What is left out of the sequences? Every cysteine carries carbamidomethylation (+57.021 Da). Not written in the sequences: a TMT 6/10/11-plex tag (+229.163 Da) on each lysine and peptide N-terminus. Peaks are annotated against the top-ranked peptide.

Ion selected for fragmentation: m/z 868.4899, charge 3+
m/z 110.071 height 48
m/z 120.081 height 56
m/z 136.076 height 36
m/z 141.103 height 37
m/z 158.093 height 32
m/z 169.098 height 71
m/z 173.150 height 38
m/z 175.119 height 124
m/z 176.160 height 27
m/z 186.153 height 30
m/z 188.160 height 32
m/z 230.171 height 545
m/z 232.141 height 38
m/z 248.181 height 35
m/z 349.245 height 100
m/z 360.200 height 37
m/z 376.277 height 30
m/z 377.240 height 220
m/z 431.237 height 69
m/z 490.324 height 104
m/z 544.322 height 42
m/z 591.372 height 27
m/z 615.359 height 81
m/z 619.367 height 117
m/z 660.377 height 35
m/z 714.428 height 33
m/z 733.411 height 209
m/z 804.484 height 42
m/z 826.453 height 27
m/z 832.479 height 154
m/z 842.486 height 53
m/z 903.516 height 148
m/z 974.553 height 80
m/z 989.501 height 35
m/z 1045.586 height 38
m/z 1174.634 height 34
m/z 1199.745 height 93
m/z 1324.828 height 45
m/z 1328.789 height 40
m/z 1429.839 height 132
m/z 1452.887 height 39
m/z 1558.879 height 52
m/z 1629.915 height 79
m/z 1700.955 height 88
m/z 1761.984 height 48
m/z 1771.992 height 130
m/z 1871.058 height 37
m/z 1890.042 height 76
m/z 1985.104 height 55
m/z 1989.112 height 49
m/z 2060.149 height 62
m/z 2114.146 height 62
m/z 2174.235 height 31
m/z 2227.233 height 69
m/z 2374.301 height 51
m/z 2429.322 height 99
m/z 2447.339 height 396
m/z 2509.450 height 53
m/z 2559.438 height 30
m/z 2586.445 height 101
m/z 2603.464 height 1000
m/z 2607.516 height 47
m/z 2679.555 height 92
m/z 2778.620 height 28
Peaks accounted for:
120.08	imm(F)
158.09	y1-NH3
175.12	y1
230.17	cleaved tag
232.14	y2
349.25	a1
360.20	y3
377.24	b1
431.24	y4
490.32	b2
544.32	y5
591.37	a3
615.36	y6
619.37	b3
714.43	y7
733.41	b4
804.48	a5
832.48	b5
842.49	y8
903.52	b6
974.55	b7
1045.59	b8
1174.63	b9
1199.75	y9
1328.79	y10
1429.84	y11
1558.88	y12
1629.92	y13
1700.96	y14
1761.98	b12
1771.99	y15
1871.06	y16
1890.04	b13
1985.10	y17
1989.11	b14
2060.15	b15
2114.15	y18
2227.23	y19
2603.46	p
Call: FLENVAAAETEKQVALAQGR
Certainty: 0.99
Not ruled out: none in contention
Error: -0.2 ppm
Matched intensity: 75%
Bond coverage: 19 of 19
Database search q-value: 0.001
Protein's organism: Homo sapiens
Neutral mass: 2602.448 Da

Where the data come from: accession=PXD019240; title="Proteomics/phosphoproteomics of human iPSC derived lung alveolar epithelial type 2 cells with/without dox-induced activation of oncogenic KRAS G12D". Species of origin: Homo sapiens. Sample conditions: strain: iPSC line with NKX2-1 GFP and SFTPC tdTomato reporters; material: iPSC-derived alveolar epithelial type 2 cells; genotype: doxycycline-inducible KRAS G12D in AAVS1; extract: whole proteome; tmt mix: doxycycline vs vehicle. For digestion, trypsin was used. The mass spectrometer was Q Exactive HF-X. Note that fragments of known charge are reported as if singly charged.